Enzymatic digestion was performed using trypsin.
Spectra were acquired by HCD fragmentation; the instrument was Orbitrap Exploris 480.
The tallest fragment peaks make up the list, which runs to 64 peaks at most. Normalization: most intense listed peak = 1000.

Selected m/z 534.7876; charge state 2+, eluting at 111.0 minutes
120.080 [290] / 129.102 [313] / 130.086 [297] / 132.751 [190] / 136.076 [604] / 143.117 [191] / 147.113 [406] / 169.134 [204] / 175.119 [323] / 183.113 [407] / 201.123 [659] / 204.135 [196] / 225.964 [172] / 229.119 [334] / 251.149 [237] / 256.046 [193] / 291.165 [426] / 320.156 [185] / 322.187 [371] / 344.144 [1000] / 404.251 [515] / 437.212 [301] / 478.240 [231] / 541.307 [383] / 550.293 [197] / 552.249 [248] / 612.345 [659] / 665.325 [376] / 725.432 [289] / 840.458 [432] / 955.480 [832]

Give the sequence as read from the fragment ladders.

The neutral mass of the precursor (m/z 534.7876, 2+) is 1067.561 Da.

Reading the y ions from the C-terminus, with water plus a proton (19.018) as the start:
y1 147.113: +128.095 = K
y2 204.135: +57.022 = G
y3 291.165: +87.030 = S
y4 404.251: +113.086 = L/I
y5 541.307: +137.056 = H
y6 612.345: +71.038 = A
y7 725.432: +113.087 = L/I
y8 840.458: +115.026 = D
y9 955.480: +115.022 = D
The last y ion falls 113.09 short of MH+, which corresponds to L/I

b series from the N-terminal end, starting value H+ (1.007):
b2 229.119: +228.112 = perhaps D + L/I, or E + V, or M + P (order unknown)
b3 344.144: +115.025 = D
b? 665.325: +321.181 = an unresolved gap

The assignment is IDDIAHLSGK, and calculation gives its mass as 1067.561 Da. Telling L from I takes more than these masses.

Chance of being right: 99%
Fragment matches: 129.102 -> y1-H2O+ | 130.086 -> y1-NH3+ | 147.113 -> y1+ | 201.123 -> a2+ | 204.135 -> y2+ | 229.119 -> b2+ | 251.149 -> internal HL | 291.165 -> y3+ | 322.187 -> internal IAH | 344.144 -> b3+ | 404.251 -> y4+ | 437.212 -> internal DIAH | 478.240 -> y9++ | 541.307 -> y5+ | 612.345 -> y6+ | 665.325 -> b6+ | 725.432 -> y7+ | 840.458 -> y8+ | 955.480 -> y9+